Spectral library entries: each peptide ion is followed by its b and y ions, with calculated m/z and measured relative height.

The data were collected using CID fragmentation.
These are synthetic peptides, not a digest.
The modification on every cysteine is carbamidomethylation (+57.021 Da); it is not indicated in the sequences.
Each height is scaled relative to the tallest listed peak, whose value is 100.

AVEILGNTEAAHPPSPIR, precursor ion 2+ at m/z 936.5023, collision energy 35
666.393   100 [y6], 1206.611   70 [b12], 927.478   18 [b9], 803.452   17 [y7], 1346.681   17 [y13], 945.526   9 [y9], 1074.569   7 [y10], 1175.617   7 [y11],
874.489   6 [y8], 1459.765   6 [y14], 730.386   5 [y14^2], 786.928   5 [y15^2], 1069.552   5 [b11], 1289.660   5 [y12], 569.341   4 [y5], 851.450   4 [y16^2],
673.844   3 [y13^2], 900.984   3 [y17^2], 385.256   2 [y3], 413.239   2 [b4], 526.324   2 [b5], 792.904   2 [b16^2], 798.436   2 [b8], 998.515   2 [b10],
1303.664   2 [b13], 1487.749   2 [b15], 1697.886   2 [b17], 300.155   1 [b3], 645.333   1 [y12^2], 849.446   1 [b17^2]

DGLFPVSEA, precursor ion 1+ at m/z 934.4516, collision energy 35
502.251   100 [y5], 845.404   49 [b8], 649.319   24 [y6], 629.329   17 [b6], 716.361   17 [b7], 762.403   4 [y7], 433.208   3 [b4], 306.130   2 [y3],
530.261   2 [b5], 286.140   1 [b3]

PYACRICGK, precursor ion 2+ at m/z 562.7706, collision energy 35
864.418   100 [y7], 514.244   63 [y8^2], 793.381   28 [y6], 432.713   26 [y7^2], 1027.481   25 [y8], 261.123   22 [b2], 761.376   21 [b6], 364.165   17 [y3],
648.292   15 [b5], 921.407   14 [b7], 633.350   11 [y5], 978.428   11 [b8], 332.160   8 [b3], 204.134   7 [y2], 461.207   7 [b7^2], 477.249   7 [y4],
489.718   4 [b8^2], 492.191   3 [b4], 324.650   1 [b5^2]

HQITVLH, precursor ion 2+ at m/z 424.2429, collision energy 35
692.409   100 [b6], 156.077   87 [y1], 582.361   70 [y5], 710.420   41 [y6], 266.125   39 [b2], 269.161   22 [y2], 579.325   20 [b5], 346.708   17 [b6^2],
469.277   16 [y4], 379.209   11 [b3], 368.229   6 [y3], 355.713   5 [y6^2], 480.257   3 [b4]

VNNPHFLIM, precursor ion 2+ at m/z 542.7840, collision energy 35
935.510   100 [b8], 468.259   68 [b8^2], 822.426   44 [b7], 757.407   40 [y6], 871.449   32 [y7], 263.142   27 [y2], 214.119   19 [b2], 411.716   16 [b7^2],
328.162   11 [b3], 660.354   9 [y5], 709.342   9 [b6], 523.295   8 [y4], 562.273   8 [b5], 493.250   7 [y8^2], 376.226   5 [y3], 985.492   4 [y8],
436.228   2 [y7^2]

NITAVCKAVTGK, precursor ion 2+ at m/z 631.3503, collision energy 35
517.787   100 [y10^2], 1034.566   77 [y10], 603.382   62 [y6], 763.413   40 [y7], 862.482   37 [y8], 933.519   37 [y9], 957.519   25 [b9], 574.329   20 [y11^2],
475.287   19 [y5], 305.182   17 [y3], 228.134   15 [b2], 558.298   15 [b11^2], 382.210   14 [y7^2], 499.287   14 [b5], 1115.588   12 [b11], 1058.566   10 [b10],
858.450   9 [b8], 329.182   8 [b3], 467.263   8 [y9^2], 404.250   7 [y4], 204.134   6 [y2], 431.744   6 [y8^2], 400.219   5 [b4], 787.413   5 [b7],
529.787   4 [b10^2], 659.318   3 [b6], 302.195   2 [y6^2]

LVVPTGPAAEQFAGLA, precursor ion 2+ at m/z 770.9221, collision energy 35
1229.616   100 [y13], 735.367   57 [y7], 806.404   31 [y8], 312.228   26 [b3], 1338.705   20 [b14], 1031.516   14 [y11], 1281.684   13 [b13], 606.325   9 [y6],
1063.578   8 [b11], 935.520   7 [b10], 1210.647   7 [b12], 510.329   6 [b5], 664.403   6 [b7], 478.266   4 [y5], 567.350   4 [b6], 974.494   4 [y10],
331.198   3 [y4], 260.160   2 [y3], 877.441   1 [y9]

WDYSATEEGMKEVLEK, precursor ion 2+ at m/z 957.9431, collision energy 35
807.390   100 [y14^2], 933.507   28 [y8], 1292.640   27 [y11], 1062.550   23 [y9], 1191.593   20 [y10], 725.858   14 [y13^2], 617.350   12 [y5], 1526.647   12 [b13],
389.239   11 [y3], 1363.677   11 [y12], 745.445   9 [y6], 876.486   9 [y7], 1450.709   9 [y13], 1639.731   9 [b14], 864.903   8 [y15^2], 1427.578   8 [b12],
488.308   7 [y4], 1768.773   7 [b15], 623.246   6 [b5], 682.342   5 [y12^2], 853.336   5 [b7], 302.114   4 [b2], 552.209   4 [b4], 884.890   4 [b15^2],
465.177   3 [b3], 982.379   3 [b8], 1170.441   3 [b10], 276.155   2 [y2], 646.824   2 [y11^2], 714.293   2 [b12^2], 724.294   2 [b6], 763.827   2 [b13^2],
820.369   2 [b14^2], 1039.400   2 [b9], 1298.536   2 [b11], 1613.773   2 [y14], 649.772   1 [b11^2]

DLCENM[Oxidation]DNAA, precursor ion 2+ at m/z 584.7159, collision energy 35
518.192   100 [b4], 651.240   73 [y6], 779.270   64 [b6], 1008.340   55 [b8], 780.283   45 [y7], 389.149   36 [b3], 390.162   27 [y4], 537.197   27 [y5],
632.234   27 [b5], 229.118   18 [b2], 894.297   18 [b7], 940.314   18 [y8]

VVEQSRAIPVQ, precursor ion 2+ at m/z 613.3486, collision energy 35
883.500   100 [b8], 343.198   58 [y3], 1079.621   4 [b10], 456.245   2 [b4], 770.416   2 [b7], 246.145   1 [y2], 514.280   1 [y9^2], 540.314   1 [b10^2]

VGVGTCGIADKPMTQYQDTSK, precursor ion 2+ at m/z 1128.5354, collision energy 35
1198.541   100 [y10], 1326.636   79 [y11], 1512.700   49 [y13], 930.435   42 [b10], 1058.530   29 [b11], 1921.878   26 [b18], 1441.663   20 [y12], 970.448   19 [y8],
1000.956   16 [y18^2], 1682.805   15 [y15], 741.341   11 [y6], 1050.490   11 [y19^2], 1515.729   11 [b15], 1678.793   11 [b16], 1286.623   9 [b13], 921.922   7 [y16^2],
961.443   7 [b18^2], 1387.671   7 [b14], 1806.851   7 [b17], 744.371   6 [b8], 1079.001   6 [y20^2], 1101.488   6 [y9], 450.219   5 [y4], 972.445   5 [y17^2],
815.408   4 [b9], 1055.483   4 [b20^2], 1625.784   4 [y14], 578.278   3 [y5], 869.400   3 [y7], 1842.836   3 [y16], 335.193   2 [y3], 694.339   2 [b14^2],
756.854   2 [y13^2], 813.396   2 [y14^2], 841.906   2 [y15^2], 414.235   1 [b5]